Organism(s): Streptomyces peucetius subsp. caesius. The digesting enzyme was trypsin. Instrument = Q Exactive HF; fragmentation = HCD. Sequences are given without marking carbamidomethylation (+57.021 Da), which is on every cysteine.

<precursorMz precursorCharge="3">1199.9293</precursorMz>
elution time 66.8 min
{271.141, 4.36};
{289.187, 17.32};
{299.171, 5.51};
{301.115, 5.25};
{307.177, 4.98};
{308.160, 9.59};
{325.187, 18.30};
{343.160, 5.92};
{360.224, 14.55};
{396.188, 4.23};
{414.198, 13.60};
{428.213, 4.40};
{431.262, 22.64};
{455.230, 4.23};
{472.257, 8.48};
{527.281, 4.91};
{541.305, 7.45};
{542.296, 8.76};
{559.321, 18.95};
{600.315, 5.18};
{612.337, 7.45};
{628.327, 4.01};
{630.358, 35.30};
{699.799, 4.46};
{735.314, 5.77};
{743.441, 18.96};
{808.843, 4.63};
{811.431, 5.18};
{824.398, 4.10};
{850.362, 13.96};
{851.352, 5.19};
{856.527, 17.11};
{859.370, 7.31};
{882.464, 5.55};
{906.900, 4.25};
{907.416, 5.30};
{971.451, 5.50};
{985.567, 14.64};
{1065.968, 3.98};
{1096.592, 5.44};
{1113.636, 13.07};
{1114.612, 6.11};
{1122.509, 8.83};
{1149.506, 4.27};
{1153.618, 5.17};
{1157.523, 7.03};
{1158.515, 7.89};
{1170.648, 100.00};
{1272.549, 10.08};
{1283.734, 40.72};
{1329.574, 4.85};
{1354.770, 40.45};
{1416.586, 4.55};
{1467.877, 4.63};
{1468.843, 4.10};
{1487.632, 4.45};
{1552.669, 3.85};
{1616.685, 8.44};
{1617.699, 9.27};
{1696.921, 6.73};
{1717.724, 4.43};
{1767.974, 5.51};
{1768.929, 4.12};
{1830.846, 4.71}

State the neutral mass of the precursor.
Neutral mass: 3596.766 Da; formula: (m/z − 1.00728) × 3.

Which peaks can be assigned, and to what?
289.187: y3 +AAK | 360.224: y4 +A | 431.262: y5 +A | 559.321: y6 +Q | 630.358: y7 +A | 743.441: y8 +L | 856.527: y9 +L | 985.567: y10 +E | 1113.636: y11 +Q | 1170.648: y12 +G | 1283.734: y13 +I | 1354.770: y14 +A | 1696.921: y17 +DNL | 1767.974: y18 +A | 325.187: b3 +NPL | 472.257: b4 +F | 600.315: b5 +Q | 824.398: b7 +SH | 971.451: b8 +M(ox) | 1157.523: b9 +W | 1272.549: b10 +D | 1329.574: b11 +G | 1416.586: b12 +S | 1487.632: b13 +A | 1616.685: b14 +E | 808.843: b14++ | 1717.724: b15 +T | 859.370: b15++ | 1065.968: b19++ | 1122.509: b20++ +L | 542.296: y6-NH3 | 1096.592: y11-NH3 | 1153.618: y12-NH3 | 307.177: b3-H2O | 308.160: b3-NH3 | 455.230: b4-NH3 | 699.799: b12-H2O++ | 735.314: b13-H2O++ | 850.362: b15-H2O++ | 906.900: b16-H2O++ | 1149.506: b21-NH3++ | 271.141: internal AQA | 299.171: internal NLA | 301.115: internal ADN | 343.160: internal DNL | 414.198: internal LADN | 428.213: internal IGQE | 1617.699: b14 isotope

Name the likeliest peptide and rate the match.
- NPLFQSHM(ox)WDGSAETLADNLAIGQELLAQAAAAK (confident, 99%)

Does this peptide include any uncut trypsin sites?
None present.

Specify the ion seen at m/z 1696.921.
m/z 1696.921 corresponds to y17, i.e. the last 17 residues (DNLAIGQELLAQAAAAK), charge 1+.

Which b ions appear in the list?
b3, b4, b5, b7, b8, b9, b10, b11, b12, b13, b14, b15, b19 and b20.

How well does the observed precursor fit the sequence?
Referenced to the computed m/z of 1199.9263, the error is +2.5 ppm.